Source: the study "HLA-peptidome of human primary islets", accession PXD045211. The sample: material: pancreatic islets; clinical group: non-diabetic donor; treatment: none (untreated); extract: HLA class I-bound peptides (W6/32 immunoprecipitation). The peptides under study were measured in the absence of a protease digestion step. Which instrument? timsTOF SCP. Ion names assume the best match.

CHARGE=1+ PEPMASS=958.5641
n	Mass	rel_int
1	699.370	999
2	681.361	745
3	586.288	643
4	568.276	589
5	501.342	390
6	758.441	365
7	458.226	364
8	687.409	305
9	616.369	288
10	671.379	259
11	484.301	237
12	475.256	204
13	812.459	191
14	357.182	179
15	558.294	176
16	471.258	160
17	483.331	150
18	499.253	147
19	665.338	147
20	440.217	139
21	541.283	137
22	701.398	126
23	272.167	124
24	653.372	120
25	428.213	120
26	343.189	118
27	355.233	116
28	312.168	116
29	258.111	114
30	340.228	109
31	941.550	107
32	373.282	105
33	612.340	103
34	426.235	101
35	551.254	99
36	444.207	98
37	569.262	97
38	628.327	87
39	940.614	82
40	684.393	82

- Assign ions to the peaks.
  internal AAD	258.111
b3	272.167
internal QLL	355.233
internal DQL	357.182
y3	373.282
internal ADQL	428.213
b5-H2O	440.217
b5	458.226
y4-H2O	483.331
y4	501.342
a6	558.294
b6-H2O	568.276
b6-NH3	569.262
b6	586.288
y5	616.369
a7	671.379
b7-H2O	681.361
y6	687.409
b7	699.370
y7	758.441
b8	812.459
precursor-NH3	941.550

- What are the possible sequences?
  SLAADQLLK (0.99)

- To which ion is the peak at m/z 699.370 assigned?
  The identity of the m/z 699.370 peak is b7: the first 7 residues (SLAADQL), charge 1+.